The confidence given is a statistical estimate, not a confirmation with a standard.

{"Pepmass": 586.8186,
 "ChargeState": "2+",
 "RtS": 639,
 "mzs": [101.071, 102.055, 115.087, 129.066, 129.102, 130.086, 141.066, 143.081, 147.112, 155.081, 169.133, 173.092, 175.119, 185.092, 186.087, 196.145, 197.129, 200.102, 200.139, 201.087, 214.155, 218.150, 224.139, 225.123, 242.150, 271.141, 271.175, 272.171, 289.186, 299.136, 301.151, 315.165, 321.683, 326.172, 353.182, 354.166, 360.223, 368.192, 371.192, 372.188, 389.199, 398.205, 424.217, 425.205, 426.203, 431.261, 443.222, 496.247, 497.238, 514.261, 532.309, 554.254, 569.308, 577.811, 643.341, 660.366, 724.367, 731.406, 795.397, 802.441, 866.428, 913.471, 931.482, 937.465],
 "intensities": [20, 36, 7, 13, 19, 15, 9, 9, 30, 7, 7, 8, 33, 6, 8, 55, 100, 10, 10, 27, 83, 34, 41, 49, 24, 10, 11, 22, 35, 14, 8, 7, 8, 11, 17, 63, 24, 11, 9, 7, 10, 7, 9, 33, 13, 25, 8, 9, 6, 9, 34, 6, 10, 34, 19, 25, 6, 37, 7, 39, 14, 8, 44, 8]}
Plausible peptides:
#1 QLEAAQTAAAAK: confident, 99%
Error: +2.5 ppm; Intensity explained: 72%; Taxon: Chlamydomonas reinhardtii; Observed mass: 1171.623 Da; Residues whose order the peaks leave open: Q1-L2
Assigned peaks: a1 at 101.071 | immonium E at 102.055 | AA-CO internal at 115.087 | y1-H2O at 129.102 | y1-NH3 at 130.086 | AA internal at 143.081 | y1 at 147.112 | TA-H2O internal at 155.081 | TA internal at 173.092 | AQ internal at 200.102 | y2-H2O at 200.139 | EA internal at 201.087 | a2 at 214.155 | y2 at 218.150 | b2-H2O at 224.139 | b2-NH3 at 225.123 | b2 at 242.150 | AAQ internal at 271.141 | y3-H2O at 271.175 | y3 at 289.186 | AQT internal at 301.151 | TAAA internal at 315.165 | y7-H2O²⁺ at 321.683 | b3-H2O at 353.182 | b3-NH3 at 354.166 | y4 at 360.223 | b3 at 371.192 | AAQT internal at 372.188 | b4-H2O at 424.217 | b4-NH3 at 425.205 | y5 at 431.261 | y6 at 532.309 | precursor-H2O²⁺ at 577.811 | y7-NH3 at 643.341 | y7 at 660.366 | b7-H2O at 724.367 | y8 at 731.406 | b8-H2O at 795.397 | y9 at 802.441 | b9-H2O at 866.428 | y10-H2O at 913.471 | y10 at 931.482 | b10-H2O at 937.465

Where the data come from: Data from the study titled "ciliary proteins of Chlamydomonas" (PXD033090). The sample was obtained from Chlamydomonas reinhardtii. Digestion protease: trypsin. Precursors were fragmented using HCD; instrument: Q Exactive HF.